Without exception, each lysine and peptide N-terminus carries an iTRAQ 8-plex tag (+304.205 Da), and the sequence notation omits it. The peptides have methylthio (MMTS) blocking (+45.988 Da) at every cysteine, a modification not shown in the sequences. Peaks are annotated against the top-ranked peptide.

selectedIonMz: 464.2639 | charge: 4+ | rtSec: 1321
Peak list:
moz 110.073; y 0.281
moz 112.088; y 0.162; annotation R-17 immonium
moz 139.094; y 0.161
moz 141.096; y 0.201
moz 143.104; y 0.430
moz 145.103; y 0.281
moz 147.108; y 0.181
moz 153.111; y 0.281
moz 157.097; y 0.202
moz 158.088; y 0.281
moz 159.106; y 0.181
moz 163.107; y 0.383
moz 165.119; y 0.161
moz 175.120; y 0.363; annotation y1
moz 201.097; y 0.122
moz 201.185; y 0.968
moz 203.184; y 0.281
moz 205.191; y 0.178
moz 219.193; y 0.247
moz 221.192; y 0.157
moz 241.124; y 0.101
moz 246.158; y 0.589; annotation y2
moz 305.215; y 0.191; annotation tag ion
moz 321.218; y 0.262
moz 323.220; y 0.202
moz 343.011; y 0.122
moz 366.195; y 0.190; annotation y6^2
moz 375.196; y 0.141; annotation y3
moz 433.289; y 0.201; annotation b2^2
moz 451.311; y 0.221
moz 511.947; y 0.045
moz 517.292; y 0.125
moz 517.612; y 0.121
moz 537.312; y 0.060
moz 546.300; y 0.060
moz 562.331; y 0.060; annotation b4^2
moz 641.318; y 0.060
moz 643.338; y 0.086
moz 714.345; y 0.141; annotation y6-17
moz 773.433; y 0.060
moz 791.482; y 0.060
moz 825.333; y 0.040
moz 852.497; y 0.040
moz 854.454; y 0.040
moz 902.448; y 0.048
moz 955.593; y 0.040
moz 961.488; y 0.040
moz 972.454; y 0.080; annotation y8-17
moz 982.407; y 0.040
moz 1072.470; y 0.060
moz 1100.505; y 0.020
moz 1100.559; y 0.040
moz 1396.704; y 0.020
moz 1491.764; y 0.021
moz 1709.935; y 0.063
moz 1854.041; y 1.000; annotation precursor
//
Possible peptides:
1. QKEEAEREAR (confidence 0.99)
Modifications: only the fixed ones; Intensity explained: 31%; Backbone bonds with an ion: 5 of 9; Protein: Plectin (PLEC, Q15149); Location: 1802-1811; Species: Homo sapiens; Residues whose order the peaks leave open: Q1-K2, A5-R7

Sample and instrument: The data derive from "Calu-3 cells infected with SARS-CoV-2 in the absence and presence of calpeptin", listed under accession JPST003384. Species sampled: Homo sapiens. Sample details: strain: Calu-3; material: cells. Cleavage enzyme: trypsin. Measured on TripleTOF 5600.